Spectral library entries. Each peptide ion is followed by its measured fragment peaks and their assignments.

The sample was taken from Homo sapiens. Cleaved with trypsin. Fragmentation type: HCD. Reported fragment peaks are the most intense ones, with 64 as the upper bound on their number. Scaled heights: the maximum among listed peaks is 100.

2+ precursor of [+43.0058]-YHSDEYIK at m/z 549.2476
  102.055;8 <imm E>
  110.071;66 <imm H>
  129.102;44 <y1-H2O>
  130.086;36 <y1-NH3>
  136.075;52 <imm Y>
  147.112;74 <y1>
  155.126;3
  166.061;7
  173.092;11
  179.081;18 <a1>
  187.144;7
  201.086;14
  201.123;5
  215.138;7
  225.097;3 <internal HS>
  233.128;7
  234.144;5
  251.102;6
  260.196;18 <y2>
  273.134;15
  284.102;7
  301.128;32
  316.139;4 <a2>
  332.108;6 <internal SDE>
  344.134;26 <b2>
  409.733;4
  412.253;6
  423.259;8 <y3>
  431.167;5 <b3>
  437.207;18 <y7-H2O++>
  446.213;100 <y7++>
  491.265;4
  495.171;7 <internal SDEY>
  510.225;7
  518.739;16
  527.744;74
  531.728;4
  540.241;9 <p-H2O++>
  540.734;25 <p-NH3++>
  546.193;7 <b4>
  552.301;11 <y4>
  632.230;12
  658.207;5
  667.328;9 <y5>
  675.235;23 <b5>
  690.365;6
  693.804;4
  694.302;4
  745.313;7
  754.359;66 <y6>
  769.405;7
  795.292;10
  810.303;6 <a6>
  821.271;6
  836.313;7
  838.298;27 <b6>
  881.395;5
  891.420;12 <y7>
  898.448;10
  908.374;4
  929.302;4
  951.380;5 <b7>
  999.374;7
  1000.345;4
Confidence in the match: near certain, 99%

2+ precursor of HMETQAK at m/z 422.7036
  60.056;2
  70.066;16
  72.082;3
  73.041;2
  74.061;2 <imm T>
  83.061;2
  84.045;16 <imm E-H2O>
  84.082;55 <imm K-NH3>
  86.097;7
  87.080;2
  101.072;7 <imm Q>
  101.108;3 <imm K>
  102.056;2 <imm E>
  104.054;2 <imm M>
  110.072;100 <imm H>
  112.088;11
  115.087;2
  128.071;2
  129.067;1
  129.103;43 <y1-H2O>
  130.087;26 <y1-NH3>
  136.076;2
  138.066;7
  145.097;1
  147.113;33 <y1>
  157.109;2
  175.119;10
  186.124;1
  193.109;15
  204.134;6
  213.124;2
  218.150;10 <y2>
  223.156;5
  226.119;2
  241.113;4 <a2>
  246.157;1
  251.151;2
  261.091;2 <internal ME>
  262.140;2
  269.107;17 <b2>
  292.139;2
  309.887;2
  326.878;2
  328.198;1 <y3-H2O>
  329.181;1 <y3-NH3>
  341.146;1
  341.192;1
  346.212;2 <y3>
  346.883;2
  377.171;2
  380.140;5 <b3-H2O>
  398.151;2 <b3>
  404.198;11
  405.214;2
  447.258;2 <y4>
  481.190;2 <b4-H2O>
  498.207;2
  499.202;2 <b4>
  516.222;2
  576.300;2 <y5>
  682.311;1
  707.341;6 <y6>
  708.330;2
  753.334;2
Confidence in the match: near certain, 99%